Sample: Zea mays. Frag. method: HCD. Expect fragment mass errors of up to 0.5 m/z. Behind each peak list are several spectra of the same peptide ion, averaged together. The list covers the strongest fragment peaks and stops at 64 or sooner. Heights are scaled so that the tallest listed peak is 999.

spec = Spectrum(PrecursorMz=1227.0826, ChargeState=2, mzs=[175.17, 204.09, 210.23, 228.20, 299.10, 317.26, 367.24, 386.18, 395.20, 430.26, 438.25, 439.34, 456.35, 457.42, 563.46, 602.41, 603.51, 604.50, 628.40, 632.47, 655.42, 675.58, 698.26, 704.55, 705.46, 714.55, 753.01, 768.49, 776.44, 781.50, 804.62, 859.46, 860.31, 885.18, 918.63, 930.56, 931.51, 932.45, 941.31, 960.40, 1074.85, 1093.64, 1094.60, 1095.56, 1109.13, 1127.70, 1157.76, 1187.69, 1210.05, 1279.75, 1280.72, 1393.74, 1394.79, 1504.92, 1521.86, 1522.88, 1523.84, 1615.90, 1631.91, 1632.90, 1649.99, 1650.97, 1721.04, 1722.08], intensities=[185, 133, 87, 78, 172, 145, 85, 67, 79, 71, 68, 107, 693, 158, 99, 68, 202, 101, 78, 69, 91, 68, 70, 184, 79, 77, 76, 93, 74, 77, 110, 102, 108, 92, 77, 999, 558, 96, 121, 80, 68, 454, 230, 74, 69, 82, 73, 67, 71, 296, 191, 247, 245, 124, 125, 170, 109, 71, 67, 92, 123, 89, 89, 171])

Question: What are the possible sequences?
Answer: GSTAISSEAQQNGEYPETFPALR 99%

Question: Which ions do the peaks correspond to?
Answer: 175.17 is y1, 228.20 is b3-H2O, 299.10 is b4-H2O, 317.26 is b4, 430.26 is b5, 438.25 is y4-H2O, 439.34 is y4-NH3, 456.35 is y4, 457.42 is y4 M+1, 603.51 is y5, 704.55 is y6, 776.44 is a9, 804.62 is b9, 930.56 is y8, 931.51 is y8 M+1, 1093.64 is y9, 1094.60 is y9 M+1, 1157.76 is b12-NH3, 1279.75 is y11, 1280.72 is y11 M+1, 1393.74 is y12, 1394.79 is y12 M+1, 1521.86 is y13, 1631.91 is y14-H2O, 1632.90 is y14-NH3, 1649.99 is y14, 1650.97 is y14 M+1, 1721.04 is y15

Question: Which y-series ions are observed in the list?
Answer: y1, y4, y5, y6, y8, y9, y11, y12, y13, y14 and y15.